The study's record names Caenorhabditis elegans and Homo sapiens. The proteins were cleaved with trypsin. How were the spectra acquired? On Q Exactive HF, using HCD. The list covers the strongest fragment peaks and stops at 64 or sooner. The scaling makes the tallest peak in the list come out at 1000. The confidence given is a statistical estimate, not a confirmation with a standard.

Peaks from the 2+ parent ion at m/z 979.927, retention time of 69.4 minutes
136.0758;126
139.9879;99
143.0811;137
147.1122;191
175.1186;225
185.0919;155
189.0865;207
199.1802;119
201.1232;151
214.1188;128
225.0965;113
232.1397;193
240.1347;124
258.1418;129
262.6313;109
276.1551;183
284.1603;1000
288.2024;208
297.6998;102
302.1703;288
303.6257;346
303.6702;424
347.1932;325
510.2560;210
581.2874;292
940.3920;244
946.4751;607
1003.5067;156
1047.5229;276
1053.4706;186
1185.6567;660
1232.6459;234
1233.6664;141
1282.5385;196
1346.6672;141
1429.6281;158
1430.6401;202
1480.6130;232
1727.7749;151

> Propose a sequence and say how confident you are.
TSLIDM(ox)NDIEDDAYAEK
ID confidence: 0.99

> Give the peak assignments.
y(1) (147.1122); y(2) (276.1551); y(3) (347.1932); y(4) (510.2560); y(5) (581.2874); y(8) (940.3920); y(9) (1053.4706); y(11) (1282.5385); b(2) (189.0865); b(3) (302.1703); y(2)-18 (258.1418); y(13)-64 (1480.6130); b(3)-18 (284.1603); Imm-Y (136.0758)

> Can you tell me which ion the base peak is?
Ion b(3)-18 is the peak at m/z 284.1603: the first 3 residues (TSL), charge 1+ after loss of water.